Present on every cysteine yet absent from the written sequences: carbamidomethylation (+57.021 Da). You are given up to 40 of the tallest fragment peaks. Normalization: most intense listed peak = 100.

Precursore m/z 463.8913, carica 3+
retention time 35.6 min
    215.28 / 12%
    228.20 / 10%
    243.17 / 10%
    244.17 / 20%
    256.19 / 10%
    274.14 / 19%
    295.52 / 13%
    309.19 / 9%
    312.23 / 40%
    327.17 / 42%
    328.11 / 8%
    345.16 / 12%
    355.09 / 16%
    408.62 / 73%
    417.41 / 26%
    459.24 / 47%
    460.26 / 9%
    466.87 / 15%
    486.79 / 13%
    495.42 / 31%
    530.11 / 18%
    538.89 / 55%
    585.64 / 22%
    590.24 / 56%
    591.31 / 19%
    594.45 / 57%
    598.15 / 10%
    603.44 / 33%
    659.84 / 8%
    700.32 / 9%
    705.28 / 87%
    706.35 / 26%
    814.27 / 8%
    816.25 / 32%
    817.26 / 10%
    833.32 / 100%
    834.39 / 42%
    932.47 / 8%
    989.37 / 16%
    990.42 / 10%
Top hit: ALESGVQDMFHR - 0.99
Modifications: none
Error: +1.0 ppm
Matched intensity: 60%
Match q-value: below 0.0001
Protein: ComE operon protein 4 (comER, P39696)
Residues: 240-251
Observed mass: 1388.652 Da
Residues the ladder does not order: H11-R12
Labelled peaks: y4^2 295.52, y2 312.23, y6^2 417.41, y3 459.24, y3 M+1 460.26, y7^2 466.87, y8^2 495.42, y9^2 538.89, y4 590.24, y4 M+1 591.31, y10^2 603.44, y11^2 659.84, y5 705.28, y5 M+1 706.35, y6 833.32, y6 M+1 834.39, y7 932.47, y8 989.37, y8 M+1 990.42

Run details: Source species: Bacillus subtilis subsp. subtilis NCIB 3610 = ATCC 6051 = DSM 10. Conditions of this sample: strain: NCIB 3610; material: pellicle biofilm cells; time: 32 h. Peptides were generated by digestion with trypsin. Fragment ions were generated by HCD. MS2 resolution: low (0.5 m/z tolerance).